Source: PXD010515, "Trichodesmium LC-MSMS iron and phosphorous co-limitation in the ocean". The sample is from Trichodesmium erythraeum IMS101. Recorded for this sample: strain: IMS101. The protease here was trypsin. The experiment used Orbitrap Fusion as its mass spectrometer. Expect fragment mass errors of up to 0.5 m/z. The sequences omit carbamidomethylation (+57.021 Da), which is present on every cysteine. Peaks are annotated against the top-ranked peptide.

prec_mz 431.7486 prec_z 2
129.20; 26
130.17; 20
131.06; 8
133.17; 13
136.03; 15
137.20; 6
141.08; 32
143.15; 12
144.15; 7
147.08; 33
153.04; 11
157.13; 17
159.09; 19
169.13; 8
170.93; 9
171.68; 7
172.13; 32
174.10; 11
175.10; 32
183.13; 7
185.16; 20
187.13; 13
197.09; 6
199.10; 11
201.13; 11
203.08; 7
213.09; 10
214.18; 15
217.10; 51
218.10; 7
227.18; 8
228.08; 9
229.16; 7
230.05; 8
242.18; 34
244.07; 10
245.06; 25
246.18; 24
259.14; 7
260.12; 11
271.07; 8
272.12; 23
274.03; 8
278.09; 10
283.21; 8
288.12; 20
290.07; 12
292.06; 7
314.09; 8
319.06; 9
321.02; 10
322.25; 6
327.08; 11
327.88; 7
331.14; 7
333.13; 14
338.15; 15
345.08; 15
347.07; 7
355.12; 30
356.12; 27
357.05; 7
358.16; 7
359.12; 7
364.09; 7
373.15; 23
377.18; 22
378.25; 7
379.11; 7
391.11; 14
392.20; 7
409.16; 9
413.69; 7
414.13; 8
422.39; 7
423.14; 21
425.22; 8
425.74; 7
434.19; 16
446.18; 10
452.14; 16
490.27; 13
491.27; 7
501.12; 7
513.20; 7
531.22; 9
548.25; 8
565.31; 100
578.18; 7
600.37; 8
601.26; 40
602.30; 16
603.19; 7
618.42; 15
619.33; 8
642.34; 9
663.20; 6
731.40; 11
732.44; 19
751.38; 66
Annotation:
y_1 +K: 147.08
y_2 +V: 246.18
y_3 +M: 377.18
y_4 +L: 490.27
y_5 +Q: 618.42
y_6 +L: 731.40
b_2 +ML: 245.06
b_3 +Q: 373.15
y_5-17: 601.26
b_2-18: 227.18
b_3-18: 355.12
a_2: 217.10
a_3: 345.08
y_3 isotope: 378.25
y_5-17 isotope: 602.30
y_5 isotope: 619.33
Rank 1: MLQLMVK 99%
Cleavages seen: 6 of 6; From protein: Cyclic nucleotide-binding protein (Tery_1037, Q117B5); Observed mass: 861.483 Da